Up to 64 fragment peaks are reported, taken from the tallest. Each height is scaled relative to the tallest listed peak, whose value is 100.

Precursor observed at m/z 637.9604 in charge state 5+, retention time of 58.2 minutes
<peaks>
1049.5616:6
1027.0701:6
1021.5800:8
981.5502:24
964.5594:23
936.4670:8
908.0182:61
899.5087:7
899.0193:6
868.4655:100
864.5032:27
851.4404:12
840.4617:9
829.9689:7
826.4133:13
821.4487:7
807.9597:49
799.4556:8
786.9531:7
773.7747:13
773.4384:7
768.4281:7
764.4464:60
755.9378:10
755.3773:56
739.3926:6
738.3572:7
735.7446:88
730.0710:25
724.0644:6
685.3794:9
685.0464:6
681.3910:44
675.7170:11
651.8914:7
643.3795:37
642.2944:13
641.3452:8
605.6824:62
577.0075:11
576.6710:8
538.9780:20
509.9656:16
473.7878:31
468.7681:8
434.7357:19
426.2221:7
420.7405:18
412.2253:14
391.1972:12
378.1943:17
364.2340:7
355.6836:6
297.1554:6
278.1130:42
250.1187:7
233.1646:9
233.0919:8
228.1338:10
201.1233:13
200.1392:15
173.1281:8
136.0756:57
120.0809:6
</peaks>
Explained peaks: 120.08 is imm F | 136.08 is imm Y | 173.13 is internal LS-CO | 200.14 is internal NL-CO | 201.12 is internal LS | 228.13 is internal NL | 250.12 is internal NY-CO | 278.11 is internal NY | 364.23 is b3 | 378.19 is b6++ | 391.20 is internal YNL | 426.22 is b7-NH3++ | 434.74 is b7++ | 473.79 is y7++ | 509.97 is y12+++ | 538.98 is y13+++ | 576.67 is y14+++ | 577.01 is y14+++ M+1 | 605.68 is y15+++ | 641.35 is b5 | 643.38 is y16+++ | 651.89 is y10++ | 681.39 is y17+++ | 735.74 is y18+++ | 738.36 is b6-NH3 | 755.38 is b6 | 755.94 is y12-NH3++ | 764.45 is y12++ | 773.44 is y19+++ | 773.77 is y19+++ M+1 | 799.46 is y13-NH3++ | 807.96 is y13++ | 851.44 is b7-NH3 | 864.50 is y14++ | 868.47 is b7 | 899.02 is y15-H2O++ | 899.51 is y15-NH3++ | 908.02 is y15++ | 964.56 is y16++ | 981.55 is b8 | 1021.58 is y17++
Candidate: LIHNYNLIYNLSLSPQKIDQALRRFR, 0.99
Modifications: none
Chemical formula: C145H233N43O38
Calculated monoisotopic mass: 3184.7622 Da
Bonds covered: 13 of 25
Taxon: Homo sapiens
Measured neutral mass: 3184.766 Da

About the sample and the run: The sample is from Homo sapiens. Proteins were subjected to digestion with trypsin. The fragmentation method was HCD.